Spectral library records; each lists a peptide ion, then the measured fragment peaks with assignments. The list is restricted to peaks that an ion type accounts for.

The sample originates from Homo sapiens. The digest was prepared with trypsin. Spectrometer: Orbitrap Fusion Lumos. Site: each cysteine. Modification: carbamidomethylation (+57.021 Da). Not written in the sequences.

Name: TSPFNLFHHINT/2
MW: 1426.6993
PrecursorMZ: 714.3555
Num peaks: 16
161.092 612 a2
171.077 221 b2-H2O
189.087 320 b2
216.097 419 y2-H2O
217.081 312 y2-NH3
234.109 266 y2
268.130 175 b3-H2O
484.250 542 y4
611.805 353 y10-NH3 2+
620.317 999 y10 2+
768.378 568 y6
881.465 396 y7
995.504 684 y8
1142.567 473 y9
1239.619 409 y10
1326.653 263 y11
Est. probability: 99%